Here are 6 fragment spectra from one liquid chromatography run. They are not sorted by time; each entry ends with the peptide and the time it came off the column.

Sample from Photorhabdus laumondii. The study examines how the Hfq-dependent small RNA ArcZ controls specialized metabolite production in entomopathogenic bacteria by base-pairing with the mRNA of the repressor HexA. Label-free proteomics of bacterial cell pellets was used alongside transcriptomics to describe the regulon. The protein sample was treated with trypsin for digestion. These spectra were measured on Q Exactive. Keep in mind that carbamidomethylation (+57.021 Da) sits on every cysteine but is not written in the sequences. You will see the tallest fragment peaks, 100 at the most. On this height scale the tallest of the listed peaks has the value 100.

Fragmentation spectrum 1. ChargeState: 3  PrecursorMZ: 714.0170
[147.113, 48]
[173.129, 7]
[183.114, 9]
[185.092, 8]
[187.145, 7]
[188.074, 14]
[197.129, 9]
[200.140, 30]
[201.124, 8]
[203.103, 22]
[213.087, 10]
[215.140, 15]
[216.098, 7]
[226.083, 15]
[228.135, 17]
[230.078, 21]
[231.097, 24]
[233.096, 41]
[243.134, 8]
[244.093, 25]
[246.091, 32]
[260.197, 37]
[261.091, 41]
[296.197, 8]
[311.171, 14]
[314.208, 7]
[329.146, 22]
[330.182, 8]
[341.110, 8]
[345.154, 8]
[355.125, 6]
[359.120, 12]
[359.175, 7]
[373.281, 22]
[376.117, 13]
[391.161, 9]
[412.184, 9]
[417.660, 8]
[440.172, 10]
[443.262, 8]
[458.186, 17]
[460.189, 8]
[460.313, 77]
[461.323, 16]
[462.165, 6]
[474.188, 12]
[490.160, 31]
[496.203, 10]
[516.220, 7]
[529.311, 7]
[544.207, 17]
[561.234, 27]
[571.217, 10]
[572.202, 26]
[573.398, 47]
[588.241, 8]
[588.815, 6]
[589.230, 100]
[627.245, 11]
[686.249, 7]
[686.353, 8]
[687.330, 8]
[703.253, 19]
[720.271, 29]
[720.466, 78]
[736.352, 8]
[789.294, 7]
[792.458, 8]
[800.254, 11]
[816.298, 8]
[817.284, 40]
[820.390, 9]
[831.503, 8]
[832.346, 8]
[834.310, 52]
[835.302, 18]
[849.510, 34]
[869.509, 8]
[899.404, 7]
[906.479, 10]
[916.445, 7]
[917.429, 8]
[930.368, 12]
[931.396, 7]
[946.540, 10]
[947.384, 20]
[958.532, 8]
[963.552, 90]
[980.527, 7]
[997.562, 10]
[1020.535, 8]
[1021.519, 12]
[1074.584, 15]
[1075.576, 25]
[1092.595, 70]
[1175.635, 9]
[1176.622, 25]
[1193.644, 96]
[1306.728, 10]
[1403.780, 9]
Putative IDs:
1. MEN[+0.9840]NVMNITENEFLSLIK, 95%
Annotated peaks: 147.11 is y1 | 173.13 is internal LS-CO | 183.11 is internal LS-H2O | 187.15 is y3^2+ | 197.13 is internal IT-H2O | 200.14 is internal NI-CO | 201.12 is internal LS | 203.10 is internal TE-CO | 213.09 is internal TE-H2O | 215.14 is internal IT | 216.10 is internal EN-CO | 226.08 is internal EN-H2O | 228.14 is internal NI | 230.08 is internal N[+0.9840]N | 231.10 is internal TE | 233.10 is a2 | 244.09 is internal EN | 246.09 is internal MN | 260.20 is y2 | 261.09 is b2 | 296.20 is internal LSL-H2O | 314.21 is internal LSL | 329.15 is internal N[+0.9840]NV | 341.11 is internal EN[+0.9840]N-H2O | 345.15 is internal NVM | 359.12 is internal EN[+0.9840]N | 359.18 is internal MNI | 373.28 is y3 | 376.12 is b3 | 391.16 is internal NEF | 458.19 is internal EN[+0.9840]NV | 460.19 is internal N[+0.9840]NVM | 460.31 is y4 | 461.32 is y4 isotope | 462.17 is a4 | 474.19 is internal TENE | 490.16 is b4 | 561.23 is a5 | 571.22 is b5-H2O | 572.20 is b5-NH3 | 573.40 is y5 | 588.82 is y10-NH3^2+ | 589.23 is b5 | 720.27 is b6 | 720.47 is y6 | 816.30 is b7-H2O | 817.28 is b7-NH3 | 831.50 is y7-H2O | 834.31 is b7 | 835.30 is b7 isotope | 849.51 is y7 | 930.37 is b8-NH3 | 963.55 is y8 | 1074.58 is y9-H2O | 1075.58 is y9-NH3 | 1092.60 is y9 | 1175.64 is y10-H2O | 1176.62 is y10-NH3 | 1193.64 is y10 | 1306.73 is y11
RT (min): 78.8

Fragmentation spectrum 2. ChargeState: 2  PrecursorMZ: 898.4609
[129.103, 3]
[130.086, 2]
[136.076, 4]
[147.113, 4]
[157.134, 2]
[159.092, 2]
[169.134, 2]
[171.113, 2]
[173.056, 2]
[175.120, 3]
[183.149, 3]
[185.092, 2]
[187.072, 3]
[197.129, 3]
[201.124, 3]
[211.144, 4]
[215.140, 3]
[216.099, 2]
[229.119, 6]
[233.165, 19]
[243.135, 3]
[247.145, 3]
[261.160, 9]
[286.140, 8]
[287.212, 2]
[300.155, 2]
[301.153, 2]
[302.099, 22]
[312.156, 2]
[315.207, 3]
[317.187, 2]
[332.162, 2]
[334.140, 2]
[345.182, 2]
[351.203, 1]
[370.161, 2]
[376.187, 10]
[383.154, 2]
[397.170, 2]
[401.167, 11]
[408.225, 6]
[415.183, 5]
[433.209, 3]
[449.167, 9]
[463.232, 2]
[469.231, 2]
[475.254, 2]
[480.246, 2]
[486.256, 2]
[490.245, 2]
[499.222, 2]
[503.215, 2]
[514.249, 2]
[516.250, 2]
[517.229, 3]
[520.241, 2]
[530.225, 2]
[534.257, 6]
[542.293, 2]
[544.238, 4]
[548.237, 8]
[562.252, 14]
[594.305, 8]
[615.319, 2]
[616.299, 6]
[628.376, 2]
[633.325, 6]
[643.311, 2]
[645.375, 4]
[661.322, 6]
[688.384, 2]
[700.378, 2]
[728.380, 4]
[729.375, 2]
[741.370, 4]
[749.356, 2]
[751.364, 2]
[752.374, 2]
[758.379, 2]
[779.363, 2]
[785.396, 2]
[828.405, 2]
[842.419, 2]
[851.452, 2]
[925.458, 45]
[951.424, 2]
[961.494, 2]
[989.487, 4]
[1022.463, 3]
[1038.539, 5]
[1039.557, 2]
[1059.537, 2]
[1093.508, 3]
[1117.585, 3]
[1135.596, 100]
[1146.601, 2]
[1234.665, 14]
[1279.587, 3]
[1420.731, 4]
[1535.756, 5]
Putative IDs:
1. FLN[+0.9840]GEVPLPSFWGGFK, 99%
Annotated peaks: 129.10 is y1-H2O | 130.09 is y1-NH3 | 147.11 is y1 | 159.09 is immonium W | 169.13 is internal VP-CO | 173.06 is internal N[+0.9840]G | 183.15 is internal PL-CO | 185.09 is internal PS | 187.07 is internal GE | 197.13 is internal VP | 201.12 is internal LN[+0.9840]-CO | 211.14 is internal PL | 229.12 is internal LN[+0.9840] | 233.17 is a2 | 261.16 is b2 | 286.14 is internal LN[+0.9840]G | 302.10 is internal N[+0.9840]GE | 332.16 is internal PSF | 351.20 is y3 | 376.19 is b3 | 401.17 is internal N[+0.9840]GEV | 408.23 is y4 | 415.18 is internal LN[+0.9840]GE | 433.21 is b4 | 463.23 is y8^2+ | 534.26 is a5 | 542.29 is internal PLPSF | 544.24 is b5-H2O | 562.25 is b5 | 594.31 is y5 | 633.33 is a6 | 643.31 is b6-H2O | 661.32 is b6 | 728.38 is internal PLPSFW | 729.38 is internal PLPSFW isotope | 741.37 is y6 | 758.38 is b7 | 828.41 is y7 | 925.46 is y8 | 1038.54 is y9 | 1039.56 is y9 isotope | 1117.59 is y10-H2O | 1135.60 is y10 | 1234.67 is y11 | 1420.73 is y13 | 1535.76 is y14
RT (min): 76.1

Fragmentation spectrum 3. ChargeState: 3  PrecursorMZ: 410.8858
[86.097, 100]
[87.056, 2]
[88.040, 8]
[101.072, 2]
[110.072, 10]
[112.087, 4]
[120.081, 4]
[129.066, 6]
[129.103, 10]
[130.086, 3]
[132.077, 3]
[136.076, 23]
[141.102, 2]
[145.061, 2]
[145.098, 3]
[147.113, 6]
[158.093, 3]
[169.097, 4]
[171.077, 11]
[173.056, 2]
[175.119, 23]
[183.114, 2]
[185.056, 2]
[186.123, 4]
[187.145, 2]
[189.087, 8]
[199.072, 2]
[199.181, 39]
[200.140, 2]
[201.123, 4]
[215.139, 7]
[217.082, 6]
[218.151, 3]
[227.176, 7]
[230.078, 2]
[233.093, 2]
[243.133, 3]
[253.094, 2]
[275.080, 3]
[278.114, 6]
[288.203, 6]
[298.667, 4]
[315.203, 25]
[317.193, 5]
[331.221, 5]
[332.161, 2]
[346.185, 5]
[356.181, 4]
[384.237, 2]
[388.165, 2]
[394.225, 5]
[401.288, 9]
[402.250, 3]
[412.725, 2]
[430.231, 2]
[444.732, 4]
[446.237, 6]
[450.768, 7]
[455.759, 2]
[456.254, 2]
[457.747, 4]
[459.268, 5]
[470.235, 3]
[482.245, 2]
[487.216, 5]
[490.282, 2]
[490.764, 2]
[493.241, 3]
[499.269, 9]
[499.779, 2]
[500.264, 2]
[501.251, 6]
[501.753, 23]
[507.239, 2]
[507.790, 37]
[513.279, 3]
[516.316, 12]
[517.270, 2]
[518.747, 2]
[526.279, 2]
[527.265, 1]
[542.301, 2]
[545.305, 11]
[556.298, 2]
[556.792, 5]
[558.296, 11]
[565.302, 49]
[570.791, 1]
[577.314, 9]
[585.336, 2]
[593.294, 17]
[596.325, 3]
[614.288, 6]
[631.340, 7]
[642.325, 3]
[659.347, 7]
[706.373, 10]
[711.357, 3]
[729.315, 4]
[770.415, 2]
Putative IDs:
1. TDNLRN[+0.9840]DIIR, 99%
Annotated peaks: 86.10 is immonium L/I | 87.06 is immonium N | 88.04 is immonium D | 112.09 is immonium R-NH3 | 158.09 is y1-NH3 | 175.12 is y1 | 189.09 is a2 | 199.07 is b2-H2O | 199.18 is internal II-CO | 217.08 is b2 | 227.18 is internal II | 230.08 is internal DN | 288.20 is y2 | 384.24 is internal NLR | 394.23 is y6^2+ | 401.29 is y3 | 450.77 is y7^2+ | 499.27 is internal DNLR | 500.26 is internal DNLR isotope | 507.79 is y8^2+ | 516.32 is y4 | 556.30 is y9-H2O^2+ | 556.79 is y9-NH3^2+ | 565.30 is y9^2+ | 631.34 is y5 | 770.42 is y6-NH3
RT (min): 21.3

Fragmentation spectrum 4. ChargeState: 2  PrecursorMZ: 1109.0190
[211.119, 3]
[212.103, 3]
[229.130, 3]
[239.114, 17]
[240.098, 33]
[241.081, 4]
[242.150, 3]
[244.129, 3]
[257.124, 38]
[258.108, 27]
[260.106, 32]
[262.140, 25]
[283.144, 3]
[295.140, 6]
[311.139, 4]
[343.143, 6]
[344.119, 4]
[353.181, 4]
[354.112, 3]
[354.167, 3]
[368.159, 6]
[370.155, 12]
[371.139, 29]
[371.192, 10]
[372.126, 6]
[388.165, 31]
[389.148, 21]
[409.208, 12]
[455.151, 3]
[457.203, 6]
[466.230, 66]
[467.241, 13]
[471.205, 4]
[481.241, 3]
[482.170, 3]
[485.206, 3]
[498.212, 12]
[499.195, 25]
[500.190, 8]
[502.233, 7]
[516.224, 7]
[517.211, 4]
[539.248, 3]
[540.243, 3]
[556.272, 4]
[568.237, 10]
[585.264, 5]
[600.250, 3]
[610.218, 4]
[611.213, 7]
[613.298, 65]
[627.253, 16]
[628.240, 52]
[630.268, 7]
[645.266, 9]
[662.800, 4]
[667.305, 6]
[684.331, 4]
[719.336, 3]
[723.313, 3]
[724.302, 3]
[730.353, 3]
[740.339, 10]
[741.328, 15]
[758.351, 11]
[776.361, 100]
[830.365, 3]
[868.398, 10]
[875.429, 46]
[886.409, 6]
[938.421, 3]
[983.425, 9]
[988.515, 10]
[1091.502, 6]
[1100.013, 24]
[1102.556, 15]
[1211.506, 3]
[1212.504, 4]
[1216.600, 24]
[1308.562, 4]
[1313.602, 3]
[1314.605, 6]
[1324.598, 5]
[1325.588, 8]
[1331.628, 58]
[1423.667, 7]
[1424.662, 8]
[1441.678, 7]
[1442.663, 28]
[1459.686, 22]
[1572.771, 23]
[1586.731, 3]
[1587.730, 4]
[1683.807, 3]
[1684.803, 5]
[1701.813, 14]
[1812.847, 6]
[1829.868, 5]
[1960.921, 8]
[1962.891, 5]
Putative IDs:
1. QQMQELQN[+0.9840]NNIVYFGFDK, 95%
Annotated peaks: 229.13 is a2 | 239.11 is b2-H2O | 240.10 is b2-NH3 | 242.15 is internal LQ | 244.13 is y2-H2O | 257.12 is b2 | 258.11 is internal QE | 260.11 is internal QM | 262.14 is y2 | 283.14 is internal YF-CO | 311.14 is internal YF | 344.12 is internal N[+0.9840]NN | 353.18 is internal QEL-H2O | 368.16 is internal YFG | 370.16 is b3-H2O | 371.14 is b3-NH3 | 371.19 is internal QEL | 388.17 is b3 | 389.15 is internal MQE | 409.21 is y3 | 457.20 is internal N[+0.9840]NNI | 466.23 is y4 | 467.24 is y4 isotope | 498.21 is b4-H2O | 499.20 is b4-NH3 | 500.19 is b4-NH3 isotope | 502.23 is internal MQEL | 516.22 is b4 | 517.21 is internal QMQE | 613.30 is y5 | 627.25 is b5-H2O | 628.24 is b5-NH3 | 645.27 is b5 | 730.35 is y12^2+ | 740.34 is b6-H2O | 741.33 is b6-NH3 | 758.35 is b6 | 776.36 is y6 | 868.40 is b7-H2O | 875.43 is y7 | 886.41 is b7 | 983.43 is b8-H2O | 988.52 is y8 | 1100.01 is parent-H2O^2+ | 1102.56 is y9 | 1211.51 is b10-H2O | 1212.50 is b10-NH3 | 1216.60 is y10 | 1314.61 is y11-NH3 | 1324.60 is b11-H2O | 1325.59 is b11-NH3 | 1331.63 is y11 | 1423.67 is b12-H2O | 1424.66 is b12-H2O isotope | 1441.68 is b12 | 1442.66 is y12-NH3 | 1459.69 is y12 | 1572.77 is y13 | 1586.73 is b13-H2O | 1587.73 is b13-H2O isotope | 1683.81 is y14-H2O | 1684.80 is y14-H2O isotope | 1701.81 is y14 | 1812.85 is y15-NH3 | 1829.87 is y15 | 1960.92 is y16
RT (min): 55.1

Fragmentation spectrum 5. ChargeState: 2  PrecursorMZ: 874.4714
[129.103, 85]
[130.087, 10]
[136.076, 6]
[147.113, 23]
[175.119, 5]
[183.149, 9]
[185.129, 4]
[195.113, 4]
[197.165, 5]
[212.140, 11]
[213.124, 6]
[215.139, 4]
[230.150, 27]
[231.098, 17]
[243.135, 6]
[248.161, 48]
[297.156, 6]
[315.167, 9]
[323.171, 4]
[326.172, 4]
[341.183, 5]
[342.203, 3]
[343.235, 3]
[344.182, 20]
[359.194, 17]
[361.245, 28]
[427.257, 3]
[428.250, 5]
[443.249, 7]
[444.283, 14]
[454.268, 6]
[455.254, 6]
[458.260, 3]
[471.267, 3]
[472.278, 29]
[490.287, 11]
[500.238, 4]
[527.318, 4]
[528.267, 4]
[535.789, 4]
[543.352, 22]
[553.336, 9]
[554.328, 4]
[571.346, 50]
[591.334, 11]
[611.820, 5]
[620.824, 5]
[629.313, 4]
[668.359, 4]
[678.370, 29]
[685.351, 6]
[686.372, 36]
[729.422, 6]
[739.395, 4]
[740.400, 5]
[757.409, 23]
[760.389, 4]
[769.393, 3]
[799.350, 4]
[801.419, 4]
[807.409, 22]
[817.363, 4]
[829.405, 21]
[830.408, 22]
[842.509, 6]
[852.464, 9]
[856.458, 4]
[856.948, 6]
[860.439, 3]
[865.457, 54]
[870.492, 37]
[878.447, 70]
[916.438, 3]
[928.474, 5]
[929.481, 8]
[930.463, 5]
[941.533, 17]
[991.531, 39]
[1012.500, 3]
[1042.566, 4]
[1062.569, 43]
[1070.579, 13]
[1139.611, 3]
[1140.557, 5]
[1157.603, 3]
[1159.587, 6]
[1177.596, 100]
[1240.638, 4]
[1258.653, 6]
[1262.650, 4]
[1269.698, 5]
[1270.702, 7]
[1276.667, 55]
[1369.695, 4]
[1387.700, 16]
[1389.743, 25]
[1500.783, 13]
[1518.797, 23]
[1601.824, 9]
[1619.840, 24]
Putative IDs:
1. KTELVDAIAESTELTK, 99%
Annotated peaks: 129.10 is y1-H2O | 130.09 is y1-NH3 | 147.11 is y1 | 185.13 is internal AI | 212.14 is b2-H2O | 213.12 is b2-NH3 | 215.14 is internal LT | 230.15 is b2 | 231.10 is internal TE | 243.14 is internal EL | 248.16 is y2 | 326.17 is internal TEL-H2O | 341.18 is b3-H2O | 342.20 is internal ELV | 343.24 is y3-H2O | 344.18 is internal TEL | 359.19 is b3 | 361.25 is y3 | 443.25 is internal TELV | 444.28 is a4 | 454.27 is b4-H2O | 455.25 is b4-NH3 | 471.27 is b9^2+ | 472.28 is b4 | 490.29 is y4 | 535.79 is b10^2+ | 543.35 is a5 | 553.34 is b5-H2O | 571.35 is b5 | 591.33 is y5 | 620.82 is b12-H2O^2+ | 668.36 is b6-H2O | 678.37 is y6 | 685.35 is b13-H2O^2+ | 686.37 is b6 | 729.42 is a7 | 739.40 is b7-H2O | 757.41 is b7 | 801.42 is b15^2+ | 807.41 is y7 | 842.51 is a8 | 860.44 is y8-H2O | 865.46 is parent-H2O^2+ | 870.49 is b8 | 878.45 is y8 | 941.53 is b9 | 991.53 is y9 | 1042.57 is a10 | 1062.57 is y10 | 1070.58 is b10 | 1157.60 is b11 | 1159.59 is y11-H2O | 1177.60 is y11 | 1240.64 is b12-H2O | 1258.65 is b12 | 1276.67 is y12 | 1369.70 is b13-H2O | 1387.70 is b13 | 1389.74 is y13 | 1500.78 is b14 | 1518.80 is y14 | 1601.82 is b15 | 1619.84 is y15
RT (min): 46.1

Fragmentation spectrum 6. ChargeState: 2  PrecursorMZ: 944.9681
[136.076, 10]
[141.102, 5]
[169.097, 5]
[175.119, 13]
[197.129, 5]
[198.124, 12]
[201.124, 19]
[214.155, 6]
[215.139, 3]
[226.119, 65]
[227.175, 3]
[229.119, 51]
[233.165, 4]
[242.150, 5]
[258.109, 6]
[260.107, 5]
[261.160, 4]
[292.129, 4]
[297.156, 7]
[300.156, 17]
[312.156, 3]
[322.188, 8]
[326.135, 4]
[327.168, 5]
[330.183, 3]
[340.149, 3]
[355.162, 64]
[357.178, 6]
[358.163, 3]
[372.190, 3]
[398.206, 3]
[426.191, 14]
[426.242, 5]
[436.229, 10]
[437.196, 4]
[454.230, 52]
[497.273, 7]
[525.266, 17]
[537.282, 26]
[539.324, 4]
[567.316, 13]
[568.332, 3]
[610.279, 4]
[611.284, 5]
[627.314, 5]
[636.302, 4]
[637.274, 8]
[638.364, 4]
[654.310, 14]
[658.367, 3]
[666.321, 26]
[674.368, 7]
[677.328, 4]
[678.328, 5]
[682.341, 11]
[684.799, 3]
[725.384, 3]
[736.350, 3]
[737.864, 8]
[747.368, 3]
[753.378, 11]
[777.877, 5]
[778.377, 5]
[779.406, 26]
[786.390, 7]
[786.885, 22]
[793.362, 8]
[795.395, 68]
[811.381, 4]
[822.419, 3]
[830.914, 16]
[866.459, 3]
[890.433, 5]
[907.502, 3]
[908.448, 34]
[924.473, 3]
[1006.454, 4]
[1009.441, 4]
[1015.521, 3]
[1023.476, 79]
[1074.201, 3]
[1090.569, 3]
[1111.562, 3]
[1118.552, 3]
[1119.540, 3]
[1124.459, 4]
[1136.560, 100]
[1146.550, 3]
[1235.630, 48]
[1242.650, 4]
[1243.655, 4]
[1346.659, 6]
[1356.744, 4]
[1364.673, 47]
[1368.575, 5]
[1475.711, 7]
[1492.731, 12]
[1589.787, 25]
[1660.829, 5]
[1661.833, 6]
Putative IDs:
1. VEAPQEVIDELETNFR, 99%
Annotated peaks: 141.10 is internal AP-CO | 169.10 is internal AP | 175.12 is y1 | 198.12 is internal PQ-CO | 201.12 is a2 | 226.12 is internal PQ | 229.12 is b2 | 258.11 is internal QE | 297.16 is internal APQ | 300.16 is b3 | 322.19 is y2 | 340.15 is internal IDE-H2O | 355.16 is internal PQE | 357.18 is internal QEV | 358.16 is internal IDE | 436.23 is y3 | 454.23 is internal PQEV | 497.27 is a5 | 525.27 is b5 | 537.28 is y4 | 567.32 is internal PQEVI | 636.30 is b6-H2O | 654.31 is b6 | 666.32 is y5 | 682.34 is internal PQEVID | 725.38 is a7 | 736.35 is b7-NH3 | 737.86 is y12-H2O^2+ | 753.38 is b7 | 779.41 is y6 | 786.39 is y13-H2O^2+ | 786.89 is y13-NH3^2+ | 795.40 is y13^2+ | 830.91 is y14^2+ | 866.46 is b8 | 890.43 is y7-H2O | 908.45 is y7 | 1006.45 is y8-NH3 | 1023.48 is y8 | 1118.55 is y9-H2O | 1119.54 is y9-NH3 | 1136.56 is y9 | 1235.63 is y10 | 1346.66 is y11-H2O | 1364.67 is y11 | 1475.71 is y12-NH3 | 1492.73 is y12 | 1589.79 is y13 | 1660.83 is y14 | 1661.83 is y14 isotope
RT (min): 70.7